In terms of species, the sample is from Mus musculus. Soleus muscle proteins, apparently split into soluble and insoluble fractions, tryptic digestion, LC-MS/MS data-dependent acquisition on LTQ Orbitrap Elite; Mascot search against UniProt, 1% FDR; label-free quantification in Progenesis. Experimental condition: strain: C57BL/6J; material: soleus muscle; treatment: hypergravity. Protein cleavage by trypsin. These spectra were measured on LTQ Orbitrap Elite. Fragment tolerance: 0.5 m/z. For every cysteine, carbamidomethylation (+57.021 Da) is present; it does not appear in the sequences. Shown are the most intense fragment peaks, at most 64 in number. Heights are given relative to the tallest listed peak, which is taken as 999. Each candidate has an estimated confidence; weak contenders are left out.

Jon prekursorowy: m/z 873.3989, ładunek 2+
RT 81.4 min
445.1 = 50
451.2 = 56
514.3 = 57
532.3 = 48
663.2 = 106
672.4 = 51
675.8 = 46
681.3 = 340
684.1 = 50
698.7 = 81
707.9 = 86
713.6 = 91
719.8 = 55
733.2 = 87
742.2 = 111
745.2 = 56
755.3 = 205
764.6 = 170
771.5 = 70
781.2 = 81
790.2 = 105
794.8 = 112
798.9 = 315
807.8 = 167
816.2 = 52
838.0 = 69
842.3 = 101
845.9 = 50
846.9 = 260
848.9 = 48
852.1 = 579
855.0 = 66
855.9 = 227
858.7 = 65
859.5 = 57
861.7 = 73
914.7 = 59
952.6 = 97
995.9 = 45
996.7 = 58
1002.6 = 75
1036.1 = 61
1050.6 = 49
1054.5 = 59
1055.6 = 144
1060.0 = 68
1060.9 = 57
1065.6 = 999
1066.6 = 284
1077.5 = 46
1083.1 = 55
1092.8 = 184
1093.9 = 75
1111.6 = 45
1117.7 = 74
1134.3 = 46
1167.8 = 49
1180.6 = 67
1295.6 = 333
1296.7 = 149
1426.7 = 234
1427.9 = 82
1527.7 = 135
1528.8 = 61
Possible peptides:
- AISDELDHALN[+0.9840]DMTSI, probability 98%
Elemental formula: C72H116N18O30S; Precursor error: +0.4 ppm; Share of listed intensity explained: 44%; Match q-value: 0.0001; Protein match: Tropomyosin alpha-3 chain (Tpm3, P21107); Residues: 270-285; Organism: Mus musculus; Observed mass: 1744.783 Da; Stretches of unproven order: I2-L6, H8-A9
Peak identities: {"451.2": "y4+", "663.2": "y6-H2O+", "681.3": "y6+", "764.6": "b14++", "807.8": "b15++", "838.0": "y15++", "952.6": "b9+", "1002.6": "y9+", "1065.6": "b10+", "1066.6": "b10+ iso1", "1117.7": "y10+", "1180.6": "b11+", "1295.6": "b12+", "1296.7": "b12+ iso1", "1426.7": "b13+", "1427.9": "b13+ iso1", "1527.7": "b14+", "1528.8": "b14+ iso1"}